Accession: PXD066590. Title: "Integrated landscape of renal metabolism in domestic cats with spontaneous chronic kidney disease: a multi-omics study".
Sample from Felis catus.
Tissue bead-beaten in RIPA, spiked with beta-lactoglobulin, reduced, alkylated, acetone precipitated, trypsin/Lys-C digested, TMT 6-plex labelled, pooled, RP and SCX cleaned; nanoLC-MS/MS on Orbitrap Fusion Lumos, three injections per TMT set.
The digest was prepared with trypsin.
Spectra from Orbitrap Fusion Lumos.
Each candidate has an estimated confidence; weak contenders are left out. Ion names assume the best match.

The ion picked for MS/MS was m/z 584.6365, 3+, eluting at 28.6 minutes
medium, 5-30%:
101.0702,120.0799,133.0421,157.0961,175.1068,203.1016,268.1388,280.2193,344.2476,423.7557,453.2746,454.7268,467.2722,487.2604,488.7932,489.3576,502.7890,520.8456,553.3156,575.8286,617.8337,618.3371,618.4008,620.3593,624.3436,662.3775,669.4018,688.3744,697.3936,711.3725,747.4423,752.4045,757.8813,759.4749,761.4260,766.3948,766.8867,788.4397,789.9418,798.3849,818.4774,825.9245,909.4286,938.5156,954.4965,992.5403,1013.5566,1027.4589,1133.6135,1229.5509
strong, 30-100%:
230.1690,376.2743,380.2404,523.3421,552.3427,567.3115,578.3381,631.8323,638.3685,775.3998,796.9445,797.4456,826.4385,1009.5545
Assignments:
| m/z | ion |
|---|---|
| 376.2743 | y1 +K[TMT6plex] |
| 523.3421 | y2 +F |
| 638.3685 | y3 +D |
| 711.3725 | y9(2+) |
| 775.3998 | y10(2+) +Q |
| 825.9245 | y11(2+) +T |
| 203.1016 | b2 +TT |
| 487.2604 | b4 +QR |
| 697.3936 | b6 +PL |
| 826.4385 | b7 +E |
| 954.4965 | b8 +Q |
| 1229.5509 | b10 +C[Carbamidomethyl]D |
| 620.3593 | y3-H2O |
| 909.4286 | y5-NH3 |
| 454.7268 | y5-H2O(2+) |
| 766.3948 | y10-H2O(2+) |
| 766.8867 | y10-NH3(2+) |
| 175.1068 | a2 |
| 669.4018 | a6 |
| 101.0702 | imm Q |
| 120.0799 | imm F |
| 133.0421 | imm C(cam) |
| 230.1690 | whole tag |
First choice: TTQRPLEQC[Carbamidomethyl]DFK[TMT6plex] 99%
Modified residues: carbamidomethylation on C9 and a TMT 6/10/11-plex tag on K12; Elemental formula: C72[13C]4H123N20[15N]O24S; Error: +0.1 ppm; Bonds covered: 10 of 11